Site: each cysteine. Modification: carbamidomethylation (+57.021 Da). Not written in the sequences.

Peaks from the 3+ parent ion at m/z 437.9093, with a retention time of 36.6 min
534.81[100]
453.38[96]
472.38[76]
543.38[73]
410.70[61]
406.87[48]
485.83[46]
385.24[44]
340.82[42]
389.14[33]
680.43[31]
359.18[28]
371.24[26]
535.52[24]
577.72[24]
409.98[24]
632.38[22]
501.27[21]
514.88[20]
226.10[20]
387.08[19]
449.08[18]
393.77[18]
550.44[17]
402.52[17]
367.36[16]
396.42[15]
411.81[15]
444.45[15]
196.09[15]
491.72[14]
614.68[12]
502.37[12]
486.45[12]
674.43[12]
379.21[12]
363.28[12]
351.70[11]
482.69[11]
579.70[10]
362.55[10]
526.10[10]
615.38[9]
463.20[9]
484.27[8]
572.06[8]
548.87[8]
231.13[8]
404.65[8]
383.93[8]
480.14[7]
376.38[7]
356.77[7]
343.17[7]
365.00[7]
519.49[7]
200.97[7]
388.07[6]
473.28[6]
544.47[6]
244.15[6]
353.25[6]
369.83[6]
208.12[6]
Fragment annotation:
ion	m/z
y3 +ALR	359.18
y4 +L	472.38
y5 +A	543.38
y6 +H	680.43
y6++	340.82
y8++ +PQ	453.38
y9++ +Y	534.81
b2 +[Formyl]-SK	244.15
b5 +YPQ	632.38
b6++ +H	385.24
b2-H2O	226.10
b3-H2O	389.14
a3	379.21
y4 isotope	473.28
y5 isotope	544.47
Match: [Formyl]-SKYPQHALALR
Confidence in the match: 0.55
Not ruled out: S[Formyl]KYPQHALALR, 0.20; SK[Formyl]YPQHALALR, 0.15
Same sequence; the site is what is uncertain.
Neutral mass: 1310.706 Da

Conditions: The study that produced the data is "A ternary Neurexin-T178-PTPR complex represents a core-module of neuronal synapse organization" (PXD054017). Organisms in this study: Mus musculus and Rattus norvegicus. Recorded for this sample: material: brain membrane fraction; treatment: affinity purification with anti-NRX1A; method: Orbitrap Elite, CID top10. Protease used: trypsin. The spectra were recorded with CID fragmentation. Low-resolution MS/MS; allow 0.5 m/z on fragment masses.